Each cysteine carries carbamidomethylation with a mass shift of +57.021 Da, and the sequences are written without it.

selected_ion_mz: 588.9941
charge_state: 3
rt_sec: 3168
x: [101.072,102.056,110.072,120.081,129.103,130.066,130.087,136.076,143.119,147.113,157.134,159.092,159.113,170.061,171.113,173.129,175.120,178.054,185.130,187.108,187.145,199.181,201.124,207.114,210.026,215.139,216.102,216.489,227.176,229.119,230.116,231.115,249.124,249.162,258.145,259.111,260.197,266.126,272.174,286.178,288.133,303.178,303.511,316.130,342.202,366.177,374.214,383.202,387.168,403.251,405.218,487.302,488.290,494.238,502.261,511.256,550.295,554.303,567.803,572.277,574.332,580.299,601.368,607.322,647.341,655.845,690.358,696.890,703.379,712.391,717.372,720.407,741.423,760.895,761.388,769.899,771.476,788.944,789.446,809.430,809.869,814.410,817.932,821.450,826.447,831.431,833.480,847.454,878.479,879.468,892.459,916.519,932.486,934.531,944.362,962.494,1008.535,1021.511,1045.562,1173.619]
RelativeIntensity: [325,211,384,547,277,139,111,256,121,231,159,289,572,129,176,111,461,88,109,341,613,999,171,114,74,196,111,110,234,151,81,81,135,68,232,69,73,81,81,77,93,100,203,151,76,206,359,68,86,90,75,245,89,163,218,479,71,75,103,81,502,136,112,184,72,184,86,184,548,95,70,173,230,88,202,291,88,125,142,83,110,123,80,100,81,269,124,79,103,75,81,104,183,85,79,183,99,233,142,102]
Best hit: LIDLHQLTQESLAQR, 99%
Elemental formula: C76H129N23O25
Precursor mass error: +4.2 ppm
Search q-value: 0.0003
Observed mass: 1763.960 Da
Order not fixed by the main ion series: none
Marked peaks: {"175.120": "y1", "303.178": "y2", "374.214": "y3", "487.302": "y4", "574.332": "y5", "703.379": "y6", "831.431": "y7", "932.486": "y8", "1045.562": "y9", "1173.619": "y10", "655.845": "y11++", "712.391": "y12++", "769.899": "y13++", "826.447": "y14++", "227.176": "b2", "342.202": "b3", "720.407": "b6", "833.480": "b7", "934.531": "b8", "814.410": "y7-NH3", "647.341": "y11-NH3++", "760.895": "y13-H2O++", "761.388": "y13-NH3++", "817.932": "y14-NH3++", "916.519": "b8-H2O", "199.181": "a2", "366.177": "internal DLH", "494.238": "internal DLHQ", "101.072": "Q immonium", "102.056": "E immonium", "110.072": "H immonium"}

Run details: Derived from Cohnella sp. Digestion was done with trypsin. Measured on Q Exactive HF (HCD).